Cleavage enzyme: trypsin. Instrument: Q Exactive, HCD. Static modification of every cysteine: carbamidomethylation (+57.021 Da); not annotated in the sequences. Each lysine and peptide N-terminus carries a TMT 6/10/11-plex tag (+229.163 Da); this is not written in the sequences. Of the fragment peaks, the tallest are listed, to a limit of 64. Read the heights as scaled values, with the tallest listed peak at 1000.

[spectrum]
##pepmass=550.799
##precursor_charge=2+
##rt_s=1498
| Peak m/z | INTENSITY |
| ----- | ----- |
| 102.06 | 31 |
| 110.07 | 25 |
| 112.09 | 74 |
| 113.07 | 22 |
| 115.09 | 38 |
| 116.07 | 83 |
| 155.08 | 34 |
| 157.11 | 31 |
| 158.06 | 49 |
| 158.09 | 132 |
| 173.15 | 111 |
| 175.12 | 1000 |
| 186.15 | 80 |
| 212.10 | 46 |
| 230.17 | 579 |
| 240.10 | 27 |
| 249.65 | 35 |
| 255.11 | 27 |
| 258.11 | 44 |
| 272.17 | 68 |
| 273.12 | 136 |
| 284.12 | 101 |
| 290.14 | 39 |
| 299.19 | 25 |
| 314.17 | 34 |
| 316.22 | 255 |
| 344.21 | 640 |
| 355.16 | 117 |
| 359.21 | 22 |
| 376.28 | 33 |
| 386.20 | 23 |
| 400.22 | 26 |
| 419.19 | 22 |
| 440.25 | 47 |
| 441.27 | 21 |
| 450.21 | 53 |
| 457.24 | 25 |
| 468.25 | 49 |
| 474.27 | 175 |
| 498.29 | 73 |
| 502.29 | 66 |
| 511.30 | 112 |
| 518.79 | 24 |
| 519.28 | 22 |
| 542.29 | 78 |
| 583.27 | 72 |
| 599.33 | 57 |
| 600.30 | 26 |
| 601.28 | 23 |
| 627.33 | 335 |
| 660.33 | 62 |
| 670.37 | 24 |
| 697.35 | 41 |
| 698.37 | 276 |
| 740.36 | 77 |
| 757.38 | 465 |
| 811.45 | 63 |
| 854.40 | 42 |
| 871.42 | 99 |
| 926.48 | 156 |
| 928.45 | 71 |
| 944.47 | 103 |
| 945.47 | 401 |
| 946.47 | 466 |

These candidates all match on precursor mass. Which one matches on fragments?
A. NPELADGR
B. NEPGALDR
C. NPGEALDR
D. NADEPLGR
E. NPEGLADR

C = NPGEALDR. Tally of matched b and y ions: 6 for A, 9 for B, 12 for C, 4 for D and 10 for E.

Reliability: very high
Matched peaks: immonium E (102.06), immonium R-NH3 (112.09), int PG (155.08), y1-H2O (157.11), y1-NH3 (158.09), y1 (175.12), cleaved tag (230.17), int GEA-H2O (240.10), int GEA (258.11), y2-NH3 (273.12), int PGE (284.12), y2 (290.14), int EAL (314.17), a1 (316.22), b1 (344.21), int PGEA (355.16), y3-NH3 (386.20), b2 (441.27), y4-NH3 (457.24), int PGEAL (468.25), y4 (474.27), b3 (498.29), precursor-NH3++ (542.29), int PGEALD (583.27), a4 (599.33), b4 (627.33), y6 (660.33), a5 (670.37), b5 (698.37), y7-NH3 (740.36), y7 (757.38), b6 (811.45), b7 (926.48)